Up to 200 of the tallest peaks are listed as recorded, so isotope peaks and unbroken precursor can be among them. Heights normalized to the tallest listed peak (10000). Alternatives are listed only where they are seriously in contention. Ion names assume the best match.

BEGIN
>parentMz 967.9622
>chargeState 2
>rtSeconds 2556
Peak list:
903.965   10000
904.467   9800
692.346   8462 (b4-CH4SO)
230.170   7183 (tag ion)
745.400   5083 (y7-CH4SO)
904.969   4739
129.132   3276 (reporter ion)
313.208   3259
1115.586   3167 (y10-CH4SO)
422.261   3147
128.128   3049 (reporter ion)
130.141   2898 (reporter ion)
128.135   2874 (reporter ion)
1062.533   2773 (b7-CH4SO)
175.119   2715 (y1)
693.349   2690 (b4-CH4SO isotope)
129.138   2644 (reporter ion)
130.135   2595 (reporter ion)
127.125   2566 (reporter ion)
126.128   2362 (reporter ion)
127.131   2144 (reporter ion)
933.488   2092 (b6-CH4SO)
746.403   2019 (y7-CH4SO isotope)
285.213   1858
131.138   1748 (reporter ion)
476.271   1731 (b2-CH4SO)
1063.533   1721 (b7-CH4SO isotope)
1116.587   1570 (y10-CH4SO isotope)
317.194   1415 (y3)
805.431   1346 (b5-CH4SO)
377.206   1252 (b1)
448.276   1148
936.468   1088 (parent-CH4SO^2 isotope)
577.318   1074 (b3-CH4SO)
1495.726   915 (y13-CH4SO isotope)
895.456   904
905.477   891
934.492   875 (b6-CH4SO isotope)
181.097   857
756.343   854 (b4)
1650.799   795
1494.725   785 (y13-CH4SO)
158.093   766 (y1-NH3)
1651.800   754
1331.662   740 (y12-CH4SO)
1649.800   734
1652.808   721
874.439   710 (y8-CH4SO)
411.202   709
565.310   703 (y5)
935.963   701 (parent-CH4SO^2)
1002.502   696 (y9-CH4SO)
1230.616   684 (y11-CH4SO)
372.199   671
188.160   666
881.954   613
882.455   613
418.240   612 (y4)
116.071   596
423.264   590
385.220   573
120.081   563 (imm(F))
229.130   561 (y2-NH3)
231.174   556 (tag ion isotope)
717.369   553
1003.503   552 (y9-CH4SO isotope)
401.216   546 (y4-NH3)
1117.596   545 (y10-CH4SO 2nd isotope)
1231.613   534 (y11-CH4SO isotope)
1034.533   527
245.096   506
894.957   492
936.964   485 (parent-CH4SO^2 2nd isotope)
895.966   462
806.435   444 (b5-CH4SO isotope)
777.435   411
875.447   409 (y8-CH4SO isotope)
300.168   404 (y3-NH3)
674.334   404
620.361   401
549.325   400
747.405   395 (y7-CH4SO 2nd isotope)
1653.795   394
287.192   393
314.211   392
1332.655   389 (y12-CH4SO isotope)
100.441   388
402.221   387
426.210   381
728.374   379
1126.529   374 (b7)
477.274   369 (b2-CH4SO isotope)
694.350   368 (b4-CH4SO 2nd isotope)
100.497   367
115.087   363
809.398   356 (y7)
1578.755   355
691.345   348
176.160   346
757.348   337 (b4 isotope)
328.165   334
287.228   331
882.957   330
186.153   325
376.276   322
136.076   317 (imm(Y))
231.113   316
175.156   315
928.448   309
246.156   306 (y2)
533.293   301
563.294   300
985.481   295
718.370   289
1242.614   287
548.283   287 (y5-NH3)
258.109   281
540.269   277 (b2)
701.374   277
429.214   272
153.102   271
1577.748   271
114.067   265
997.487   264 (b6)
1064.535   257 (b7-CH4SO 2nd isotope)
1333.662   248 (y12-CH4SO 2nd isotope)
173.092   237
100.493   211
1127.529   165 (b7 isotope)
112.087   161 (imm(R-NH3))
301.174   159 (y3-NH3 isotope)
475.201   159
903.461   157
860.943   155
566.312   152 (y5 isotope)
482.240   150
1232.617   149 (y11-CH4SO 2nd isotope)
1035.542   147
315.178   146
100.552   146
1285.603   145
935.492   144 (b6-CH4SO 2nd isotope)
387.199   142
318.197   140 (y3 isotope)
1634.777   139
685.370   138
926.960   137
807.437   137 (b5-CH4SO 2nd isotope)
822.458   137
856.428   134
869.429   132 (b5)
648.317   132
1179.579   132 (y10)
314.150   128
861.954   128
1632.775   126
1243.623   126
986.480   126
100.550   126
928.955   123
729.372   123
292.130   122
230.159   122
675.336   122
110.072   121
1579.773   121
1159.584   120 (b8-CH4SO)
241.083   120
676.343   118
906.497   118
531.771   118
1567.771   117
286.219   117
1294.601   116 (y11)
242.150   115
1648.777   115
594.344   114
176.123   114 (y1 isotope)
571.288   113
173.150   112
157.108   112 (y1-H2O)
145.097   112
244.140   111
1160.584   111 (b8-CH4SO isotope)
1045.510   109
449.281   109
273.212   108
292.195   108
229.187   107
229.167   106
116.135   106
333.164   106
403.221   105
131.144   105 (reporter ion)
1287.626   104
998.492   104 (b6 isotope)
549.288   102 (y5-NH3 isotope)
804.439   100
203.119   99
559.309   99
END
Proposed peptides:
1) [TMT6plex]-M[Oxidation]YTDIQEPM[Oxidation]FTAAR (prob. 90%)
Mass error: -0.9 ppm; Bonds covered: 12 of 13; Protein: Ubiquilin-4 (Ubqln4, Q99NB8); Measured neutral mass: 1933.910 Da

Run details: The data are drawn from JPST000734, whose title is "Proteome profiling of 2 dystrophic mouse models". Origin (species): Mus musculus. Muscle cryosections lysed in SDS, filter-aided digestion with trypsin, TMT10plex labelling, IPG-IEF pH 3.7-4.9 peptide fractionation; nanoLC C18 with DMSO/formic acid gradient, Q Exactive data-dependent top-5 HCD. Recorded for this sample: strain: C57BL/6 background; material: tibialis anterior muscle; health: mixed: healthy and Duchenne muscular dystrophy models; multiplexed genotypes: wild type, mdx, mdx52 (3 mice each); fraction: IEF fraction 40. The peptides come from proteins digested with trypsin. Instrument and fragmentation method: Q Exactive, HCD.